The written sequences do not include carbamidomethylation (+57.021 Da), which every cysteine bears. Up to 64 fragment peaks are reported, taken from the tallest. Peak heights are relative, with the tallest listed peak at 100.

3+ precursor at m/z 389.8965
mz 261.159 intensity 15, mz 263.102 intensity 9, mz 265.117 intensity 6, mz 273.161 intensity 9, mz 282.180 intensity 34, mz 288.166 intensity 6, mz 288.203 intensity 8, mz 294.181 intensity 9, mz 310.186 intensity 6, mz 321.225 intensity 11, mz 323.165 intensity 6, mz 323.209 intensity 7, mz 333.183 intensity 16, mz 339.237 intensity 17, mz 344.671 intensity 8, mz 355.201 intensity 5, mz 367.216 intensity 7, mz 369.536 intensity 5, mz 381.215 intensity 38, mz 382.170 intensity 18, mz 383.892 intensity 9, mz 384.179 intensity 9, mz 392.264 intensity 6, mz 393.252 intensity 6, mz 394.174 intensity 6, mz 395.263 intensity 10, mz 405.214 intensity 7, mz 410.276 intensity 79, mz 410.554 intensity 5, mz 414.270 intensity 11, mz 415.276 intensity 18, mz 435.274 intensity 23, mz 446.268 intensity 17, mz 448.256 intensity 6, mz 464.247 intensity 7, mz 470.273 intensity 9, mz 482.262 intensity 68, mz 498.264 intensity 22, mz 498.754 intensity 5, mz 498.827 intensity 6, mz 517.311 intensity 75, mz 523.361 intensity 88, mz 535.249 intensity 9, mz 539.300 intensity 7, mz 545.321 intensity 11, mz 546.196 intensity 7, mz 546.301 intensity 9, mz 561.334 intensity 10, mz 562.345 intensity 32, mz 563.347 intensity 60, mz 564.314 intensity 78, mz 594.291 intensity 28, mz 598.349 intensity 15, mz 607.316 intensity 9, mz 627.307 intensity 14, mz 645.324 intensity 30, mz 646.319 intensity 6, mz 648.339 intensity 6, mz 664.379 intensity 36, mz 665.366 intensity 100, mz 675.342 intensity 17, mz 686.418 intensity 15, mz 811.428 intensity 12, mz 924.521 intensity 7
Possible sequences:
- KPLALYTFSK (very high)
Mods: none; Chemical formula: C57H90N12O14; Explained intensity: 37%; Bond coverage: 5 of 9; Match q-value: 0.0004; From protein: Aldehyde dehydrogenase (MXAN_6986, Q1CWX3); Protein positions: 373-382; Residues whose order the peaks leave open: K1-L3, F8-K10
Identified fragments: 381.22 y3+ | 482.26 y4+ | 645.32 y5+ | 323.17 y5++ | 339.24 b3+ | 410.28 b4+ | 523.36 b5+ | 686.42 b6+ | 464.25 y4-H2O+ | 627.31 y5-H2O+ | 811.43 y7-H2O+ | 924.52 y8-H2O+ | 321.23 b3-H2O+ | 392.26 b4-H2O+ | 393.25 b4-NH3+ | 383.89 prec-H2O+++ | 282.18 PLA internal | 395.26 PLAL internal

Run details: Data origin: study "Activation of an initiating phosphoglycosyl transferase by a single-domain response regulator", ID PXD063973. Sampled organism(s): Myxococcus xanthus DK 1622. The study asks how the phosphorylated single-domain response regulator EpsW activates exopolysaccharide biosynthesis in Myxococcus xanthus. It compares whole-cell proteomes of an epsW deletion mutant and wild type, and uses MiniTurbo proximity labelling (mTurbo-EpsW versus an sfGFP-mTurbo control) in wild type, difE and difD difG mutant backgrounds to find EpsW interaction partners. Sample details: strain: DK1622 background; material: cells. Proteolytic enzyme: trypsin. These are HCD spectra acquired on Orbitrap Exploris 480.